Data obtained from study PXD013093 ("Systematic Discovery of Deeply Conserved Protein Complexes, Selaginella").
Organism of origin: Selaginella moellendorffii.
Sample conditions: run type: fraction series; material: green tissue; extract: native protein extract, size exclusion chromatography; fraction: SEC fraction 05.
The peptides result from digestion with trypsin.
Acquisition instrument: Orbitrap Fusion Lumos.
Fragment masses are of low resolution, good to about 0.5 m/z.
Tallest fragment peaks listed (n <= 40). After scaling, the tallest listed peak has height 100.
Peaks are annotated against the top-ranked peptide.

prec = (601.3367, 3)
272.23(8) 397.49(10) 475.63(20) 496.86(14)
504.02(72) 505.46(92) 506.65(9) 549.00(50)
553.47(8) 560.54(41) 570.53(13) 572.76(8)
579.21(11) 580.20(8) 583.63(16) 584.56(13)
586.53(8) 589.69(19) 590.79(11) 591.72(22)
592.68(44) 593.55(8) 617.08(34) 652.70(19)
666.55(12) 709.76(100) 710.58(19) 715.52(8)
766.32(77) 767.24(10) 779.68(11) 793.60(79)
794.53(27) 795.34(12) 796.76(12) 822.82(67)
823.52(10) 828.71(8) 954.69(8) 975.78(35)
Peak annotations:
- 793.60: y(7)
- 397.49: y(7)^2
- 475.63: y(8)^2 +R
- 504.02: y(9)^2 +G
- 560.54: y(10)^2 +I
- 617.08: y(11)^2 +L
- 652.70: y(12)^2 +A
- 709.76: y(13)^2 +N
- 766.32: y(14)^2 +L
- 822.82: y(15)^2 +L
- 549.00: y(15)^3
- 572.76: y(16)^3 +A
- 272.23: b(3) +SAL
- 570.53: b(6) +LNA
- 796.76: b(8) +LI
- 505.46: b(10)^2 +GR
- 553.47: b(6)-NH3
- 666.55: b(7)-NH3
- 794.53: y(7) 13C
Interpretation: SALLNALIGRPFADTSR (99%)
Modifications: none
Formula: C79H132N24O24
Calculated mass: 1800.9846 Da
Intensity explained: 71%
Bonds covered: 10 of 16
Observed mass: 1800.988 Da
Order not fixed by the main ion series: P11-R17